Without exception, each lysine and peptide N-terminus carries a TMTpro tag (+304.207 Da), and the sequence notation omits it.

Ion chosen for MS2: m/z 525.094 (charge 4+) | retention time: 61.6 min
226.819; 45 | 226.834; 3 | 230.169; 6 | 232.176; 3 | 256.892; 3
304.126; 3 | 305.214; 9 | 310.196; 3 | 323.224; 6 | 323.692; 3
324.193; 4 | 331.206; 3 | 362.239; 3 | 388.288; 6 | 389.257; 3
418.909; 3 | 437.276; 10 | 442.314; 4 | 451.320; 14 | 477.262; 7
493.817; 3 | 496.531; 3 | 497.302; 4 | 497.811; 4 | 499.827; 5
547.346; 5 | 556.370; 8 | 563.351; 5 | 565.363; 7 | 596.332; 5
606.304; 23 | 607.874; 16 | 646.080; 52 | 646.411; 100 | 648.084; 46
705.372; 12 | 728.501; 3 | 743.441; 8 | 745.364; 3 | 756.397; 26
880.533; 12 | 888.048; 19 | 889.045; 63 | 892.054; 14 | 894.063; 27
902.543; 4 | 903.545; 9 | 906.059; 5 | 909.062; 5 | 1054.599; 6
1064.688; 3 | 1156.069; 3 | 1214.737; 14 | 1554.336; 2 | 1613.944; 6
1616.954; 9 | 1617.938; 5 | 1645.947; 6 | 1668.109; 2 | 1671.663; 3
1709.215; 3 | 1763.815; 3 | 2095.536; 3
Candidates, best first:
- GREIIILDKK - 0.90
Bond coverage: 7 of 9
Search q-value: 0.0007
Protein: Crp/Fnr family transcriptional regulator (Bd1300, Q6MNF7)
Position in protein: 183-192
Precursor neutral mass: 2096.347 Da
Residues whose order the peaks leave open: R2-E3
Fragment matches:
607.874	b8++
451.320	y1
1214.737	b8
437.276	b5++
305.214	intact tag
743.441	b4-NH3
556.370	y4++
499.827	y3++
324.193	b3++
442.314	y2++
362.239	b1
493.817	b6++

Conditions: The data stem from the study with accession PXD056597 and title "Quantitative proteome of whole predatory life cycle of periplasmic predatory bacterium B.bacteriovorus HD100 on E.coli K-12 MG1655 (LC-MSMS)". The sample comes from Bdellovibrio bacteriovorus HD100. Sample details: strain: HD100 and K-12 MG1655; material: cell pellet; genotype: wild type; medium: Ca/HEPES buffer. Proteolytic enzyme: trypsin. The instrument used was Orbitrap Fusion Lumos.